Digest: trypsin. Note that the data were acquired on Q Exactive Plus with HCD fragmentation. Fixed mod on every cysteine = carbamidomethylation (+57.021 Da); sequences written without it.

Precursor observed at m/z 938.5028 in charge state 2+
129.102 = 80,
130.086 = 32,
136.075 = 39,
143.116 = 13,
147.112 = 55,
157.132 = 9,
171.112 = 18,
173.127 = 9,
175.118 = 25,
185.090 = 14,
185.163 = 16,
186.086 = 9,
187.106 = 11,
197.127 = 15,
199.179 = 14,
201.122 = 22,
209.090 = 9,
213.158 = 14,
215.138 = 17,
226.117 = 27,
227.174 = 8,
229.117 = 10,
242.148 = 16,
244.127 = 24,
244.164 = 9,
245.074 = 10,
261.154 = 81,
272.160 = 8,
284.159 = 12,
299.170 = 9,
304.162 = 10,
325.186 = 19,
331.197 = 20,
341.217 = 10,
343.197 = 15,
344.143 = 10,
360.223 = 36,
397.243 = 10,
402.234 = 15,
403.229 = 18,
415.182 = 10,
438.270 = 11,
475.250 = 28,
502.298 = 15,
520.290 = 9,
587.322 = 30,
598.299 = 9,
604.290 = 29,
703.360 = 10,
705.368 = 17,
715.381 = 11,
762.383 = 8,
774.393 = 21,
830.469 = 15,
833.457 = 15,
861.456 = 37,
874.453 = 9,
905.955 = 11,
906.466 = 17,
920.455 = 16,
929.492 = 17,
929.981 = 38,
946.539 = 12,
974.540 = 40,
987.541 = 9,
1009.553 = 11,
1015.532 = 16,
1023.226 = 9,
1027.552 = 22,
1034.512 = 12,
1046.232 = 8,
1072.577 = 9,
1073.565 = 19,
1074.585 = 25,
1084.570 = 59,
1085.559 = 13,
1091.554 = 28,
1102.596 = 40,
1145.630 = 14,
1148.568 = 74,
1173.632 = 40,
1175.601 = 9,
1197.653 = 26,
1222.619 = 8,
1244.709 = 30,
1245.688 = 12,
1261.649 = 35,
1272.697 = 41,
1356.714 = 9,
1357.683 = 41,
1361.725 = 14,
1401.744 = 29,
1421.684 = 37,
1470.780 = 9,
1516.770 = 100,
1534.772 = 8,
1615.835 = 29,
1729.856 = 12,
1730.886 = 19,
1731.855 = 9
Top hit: SRYLGQGVLQAVEN[Deamidated]VNK
Estimated confidence: very high, 99%
PTMs: deamidation on N14 | Monoisotopic mass: 1874.9850 Da | Precursor mass error: +3.2 ppm | Explained intensity: 56% | Backbone bonds with an ion: 12 of 16 | Order not shown by the fragments: S1-L4, G5-Q6
Peak labels: 147.112 -> y1, 261.154 -> y2, 360.223 -> y3, 475.250 -> y4, 604.290 -> y5, 703.360 -> y6, 774.393 -> y7, 1015.532 -> y9, 1356.714 -> y13, 520.290 -> b4, 705.368 -> b6, 762.383 -> b7, 861.456 -> b8, 974.540 -> b9, 1102.596 -> b10, 1173.632 -> b11, 587.322 -> b11^2, 1272.697 -> b12, 1401.744 -> b13, 1516.770 -> b14, 1615.835 -> b15, 129.102 -> y1-H2O, 130.086 -> y1-NH3, 244.127 -> y2-NH3, 343.197 -> y3-NH3, 1085.559 -> b10-NH3, 833.457 -> a8, 946.539 -> a9, 1244.709 -> a12, 929.492 -> parent-H2O^2, 929.981 -> parent-NH3^2, 143.116 -> LG-CO internal, 171.112 -> LG internal, 185.163 -> VL-CO internal, 186.086 -> GQ internal, 201.122 -> VE-CO internal, 213.158 -> VL internal, 229.117 -> VE internal, 242.148 -> LQ internal, 245.074 -> EN[Deamidated] internal, 299.170 -> LGQ internal, 341.217 -> VLQ internal, 344.143 -> VEN[Deamidated] internal, 415.182 -> AVEN[Deamidated] internal, 136.075 -> immonium Y